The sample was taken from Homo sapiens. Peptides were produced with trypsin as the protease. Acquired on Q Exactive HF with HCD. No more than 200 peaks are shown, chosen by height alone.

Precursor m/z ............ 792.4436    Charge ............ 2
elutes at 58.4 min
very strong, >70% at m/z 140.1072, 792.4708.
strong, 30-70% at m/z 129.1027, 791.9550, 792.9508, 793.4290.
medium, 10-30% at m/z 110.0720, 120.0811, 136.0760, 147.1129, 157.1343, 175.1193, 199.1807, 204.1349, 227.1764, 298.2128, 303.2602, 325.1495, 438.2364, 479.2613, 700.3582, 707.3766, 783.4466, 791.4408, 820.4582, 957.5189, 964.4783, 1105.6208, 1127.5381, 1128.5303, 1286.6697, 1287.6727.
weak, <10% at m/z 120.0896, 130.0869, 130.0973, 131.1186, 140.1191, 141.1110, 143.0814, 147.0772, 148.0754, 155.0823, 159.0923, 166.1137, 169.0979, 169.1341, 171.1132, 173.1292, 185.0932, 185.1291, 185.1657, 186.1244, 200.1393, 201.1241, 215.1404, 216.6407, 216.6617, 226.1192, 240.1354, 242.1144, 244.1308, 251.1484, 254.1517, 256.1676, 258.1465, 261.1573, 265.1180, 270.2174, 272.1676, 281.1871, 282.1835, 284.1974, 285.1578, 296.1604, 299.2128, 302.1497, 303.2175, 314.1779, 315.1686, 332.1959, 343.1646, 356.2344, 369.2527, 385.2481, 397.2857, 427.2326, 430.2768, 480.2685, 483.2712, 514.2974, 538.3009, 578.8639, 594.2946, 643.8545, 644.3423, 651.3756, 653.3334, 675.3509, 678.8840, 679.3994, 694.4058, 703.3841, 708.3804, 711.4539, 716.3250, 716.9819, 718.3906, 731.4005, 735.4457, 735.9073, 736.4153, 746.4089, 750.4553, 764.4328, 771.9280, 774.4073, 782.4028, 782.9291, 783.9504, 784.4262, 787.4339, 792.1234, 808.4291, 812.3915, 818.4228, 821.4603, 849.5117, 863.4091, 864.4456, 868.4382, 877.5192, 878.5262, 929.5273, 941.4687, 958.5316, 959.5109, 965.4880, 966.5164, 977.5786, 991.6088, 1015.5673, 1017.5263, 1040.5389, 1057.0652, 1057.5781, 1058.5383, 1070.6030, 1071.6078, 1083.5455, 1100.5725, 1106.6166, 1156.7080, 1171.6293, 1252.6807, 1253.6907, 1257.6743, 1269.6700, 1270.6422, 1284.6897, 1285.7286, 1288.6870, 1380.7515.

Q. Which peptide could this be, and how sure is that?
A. LK[+56.0262]SELHLLDFQGK
Estimated confidence: probable, 90%

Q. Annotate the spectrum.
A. 110.0720 (H immonium), 120.0811 (F immonium), 129.1027 (y1-H2O+), 130.0869 (y1-NH3+), 147.1129 (y1+), 186.1244 (y2-H2O+), 204.1349 (y2+), 270.2174 (a2+), 281.1871 (b2-NH3+), 298.2128 (b2+), 299.2128 (b2+ M+1), 315.1686 (y3-NH3+), 332.1959 (y3+), 385.2481 (b3+), 479.2613 (y4+), 480.2685 (y4+ M+1), 514.2974 (b4+), 594.2946 (y5+), 643.8545 (y11++), 707.3766 (y6+), 708.3804 (y6+ M+1), 735.9073 (y12++), 736.4153 (y12++ M+1), 746.4089 (b6-H2O+), 764.4328 (b6+), 783.4466 (parent-H2O++), 783.9504 (parent-H2O++ M+1), 820.4582 (y7+), 821.4603 (y7+ M+1), 877.5192 (b7+), 878.5262 (b7+ M+1), 957.5189 (y8+), 1070.6030 (y9+), 1071.6078 (y9+ M+1), 1105.6208 (b9+), 1106.6166 (b9+ M+1), 1252.6807 (b10+), 1253.6907 (b10+ M+1), 1269.6700 (y11-NH3+), 1286.6697 (y11+), 1287.6727 (y11+ M+1), 1288.6870 (y11+ M+2), 1380.7515 (b11+)

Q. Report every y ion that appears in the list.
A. y1, y2, y3, y4, y5, y6, y7, y8, y9, y11 and y12.